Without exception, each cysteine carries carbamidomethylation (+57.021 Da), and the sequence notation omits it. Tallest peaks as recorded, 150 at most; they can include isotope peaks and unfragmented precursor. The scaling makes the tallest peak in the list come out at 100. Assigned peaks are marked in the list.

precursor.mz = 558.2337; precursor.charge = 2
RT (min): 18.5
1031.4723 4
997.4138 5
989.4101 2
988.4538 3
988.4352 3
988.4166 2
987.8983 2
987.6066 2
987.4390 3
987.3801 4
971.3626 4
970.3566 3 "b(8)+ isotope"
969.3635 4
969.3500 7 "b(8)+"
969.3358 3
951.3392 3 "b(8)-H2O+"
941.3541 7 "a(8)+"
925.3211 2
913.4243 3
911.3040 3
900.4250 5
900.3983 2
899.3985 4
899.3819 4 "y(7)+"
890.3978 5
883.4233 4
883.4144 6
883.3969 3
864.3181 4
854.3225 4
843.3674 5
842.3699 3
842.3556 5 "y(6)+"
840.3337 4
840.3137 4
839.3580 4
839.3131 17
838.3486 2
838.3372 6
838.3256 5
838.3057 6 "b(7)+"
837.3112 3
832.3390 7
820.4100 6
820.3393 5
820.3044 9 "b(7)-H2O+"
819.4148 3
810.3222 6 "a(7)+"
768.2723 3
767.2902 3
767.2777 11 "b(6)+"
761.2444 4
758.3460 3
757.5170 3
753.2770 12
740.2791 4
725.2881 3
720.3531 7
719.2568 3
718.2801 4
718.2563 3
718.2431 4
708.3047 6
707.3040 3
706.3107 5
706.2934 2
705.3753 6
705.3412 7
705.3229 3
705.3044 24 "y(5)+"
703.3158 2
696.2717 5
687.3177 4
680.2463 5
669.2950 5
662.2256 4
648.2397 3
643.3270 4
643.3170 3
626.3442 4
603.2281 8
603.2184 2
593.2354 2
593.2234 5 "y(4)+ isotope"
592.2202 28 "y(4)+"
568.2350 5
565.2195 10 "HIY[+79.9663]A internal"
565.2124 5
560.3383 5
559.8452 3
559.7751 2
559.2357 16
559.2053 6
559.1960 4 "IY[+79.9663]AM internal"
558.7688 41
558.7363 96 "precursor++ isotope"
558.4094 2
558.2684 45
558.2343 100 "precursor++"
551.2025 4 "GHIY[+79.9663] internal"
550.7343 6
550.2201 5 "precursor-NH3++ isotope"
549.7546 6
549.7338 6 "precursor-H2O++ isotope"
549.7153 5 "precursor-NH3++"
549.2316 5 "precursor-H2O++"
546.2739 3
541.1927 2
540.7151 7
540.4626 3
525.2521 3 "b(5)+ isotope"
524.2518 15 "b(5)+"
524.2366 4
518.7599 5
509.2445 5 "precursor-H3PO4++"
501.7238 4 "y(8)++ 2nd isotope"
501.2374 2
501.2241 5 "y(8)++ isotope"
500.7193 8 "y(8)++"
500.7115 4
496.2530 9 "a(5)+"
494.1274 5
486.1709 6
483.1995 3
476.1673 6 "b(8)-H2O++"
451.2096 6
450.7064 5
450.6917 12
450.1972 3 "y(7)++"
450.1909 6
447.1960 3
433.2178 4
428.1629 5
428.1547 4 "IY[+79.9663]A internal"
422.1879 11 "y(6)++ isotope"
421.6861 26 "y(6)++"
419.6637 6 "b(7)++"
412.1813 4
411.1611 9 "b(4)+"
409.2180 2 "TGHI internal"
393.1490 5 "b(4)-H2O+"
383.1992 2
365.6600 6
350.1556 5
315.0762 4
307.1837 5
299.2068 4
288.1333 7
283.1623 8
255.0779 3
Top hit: DTGHIY[+79.9663]AMK [99%]
Modified residues: phosphorylation on Y6
Elemental formula: C45H71N12O17PS
Mass error: +0.9 ppm
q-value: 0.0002
Organism: Homo sapiens
Precursor neutral mass: 1114.453 Da
Residues whose order the peaks leave open: none

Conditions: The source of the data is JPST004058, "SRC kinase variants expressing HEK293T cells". Organism(s): Homo sapiens. Enzyme: trypsin.